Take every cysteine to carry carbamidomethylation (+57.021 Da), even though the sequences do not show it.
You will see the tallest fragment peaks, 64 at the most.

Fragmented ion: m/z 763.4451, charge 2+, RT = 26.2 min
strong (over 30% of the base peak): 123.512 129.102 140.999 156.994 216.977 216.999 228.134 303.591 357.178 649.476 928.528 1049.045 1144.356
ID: INELKPDILLTEK
Est. probability: 0.90
Modifications: none
Chemical formula: C69H120N16O22
Precursor mass error: -0.4 ppm
Explained intensity: 43%
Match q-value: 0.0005
Protein's organism: Anncaliia algerae
Measured neutral mass: 1524.876 Da
Stretches of unproven order: I1-N2, L4-K5, P6-K13
Peak labels:
mz,ion
129.102,y1-H2O
228.134,b2
357.178,b3
928.528,y8

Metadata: The material is from Anncaliia algerae. The study sought new polar tube proteins of the microsporidian Anncaliia algerae. Polar tubes were purified from germinated spores, and their proteins were extracted in three ways (total extract, SDS extract, and sequential SDS then DTT extract) and identified by LC-MS/MS. Sample conditions: material: purified polar tubes from germinated spores; extract: sequential extract: 2.5% SDS, then 2.5% SDS with 100 mM DTT. The peptides result from digestion with trypsin. Instrument and fragmentation method: Q Exactive HF, HCD.